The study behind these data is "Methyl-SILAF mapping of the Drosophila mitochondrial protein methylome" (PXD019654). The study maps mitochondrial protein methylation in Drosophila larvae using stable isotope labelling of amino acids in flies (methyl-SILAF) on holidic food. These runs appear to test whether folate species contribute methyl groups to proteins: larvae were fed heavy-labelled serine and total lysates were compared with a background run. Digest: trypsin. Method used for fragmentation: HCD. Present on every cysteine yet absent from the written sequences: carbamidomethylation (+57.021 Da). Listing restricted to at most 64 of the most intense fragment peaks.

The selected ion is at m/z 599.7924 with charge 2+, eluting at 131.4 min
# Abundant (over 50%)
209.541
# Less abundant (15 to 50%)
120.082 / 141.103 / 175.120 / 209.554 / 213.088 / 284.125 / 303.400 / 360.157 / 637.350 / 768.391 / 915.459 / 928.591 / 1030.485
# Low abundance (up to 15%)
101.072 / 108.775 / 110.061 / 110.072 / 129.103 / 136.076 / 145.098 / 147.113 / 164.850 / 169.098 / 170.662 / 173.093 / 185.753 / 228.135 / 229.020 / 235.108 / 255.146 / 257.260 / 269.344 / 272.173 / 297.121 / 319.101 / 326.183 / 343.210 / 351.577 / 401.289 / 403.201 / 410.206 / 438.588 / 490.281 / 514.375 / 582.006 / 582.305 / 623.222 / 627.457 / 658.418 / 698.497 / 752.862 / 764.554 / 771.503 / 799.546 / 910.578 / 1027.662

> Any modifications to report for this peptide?
No, none to report.

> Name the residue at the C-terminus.
R (arginine).

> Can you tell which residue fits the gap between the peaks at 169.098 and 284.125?
Spacing 115.027 -> aspartate (D), residue mass 115.027.

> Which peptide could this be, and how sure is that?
{"APDFMFFAPR": "99%"}

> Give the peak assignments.
- 637.350: y(5)
- 1030.485: y(8)
- 120.082: imm F
- 915.459: y(7)
- 768.391: y(6)
- 175.120: y(1)
- 360.157: int PDF
- 284.125: b(3)
- 141.103: a(2)
- 326.183: y(3)-NH3
- 490.281: y(4)
- 169.098: b(2)
- 255.146: y(2)-NH3
- 272.173: y(2)
- 343.210: y(3)
Probably co-isolated: TAVETAILLLR, 2+, precursor 600.37. Ions: b(2) 173.093, y(3) 401.289, y(4) 514.375, y(5) 627.457, y(6) 698.497, y(7) 799.546, y(8) 928.591, y(9) 1027.662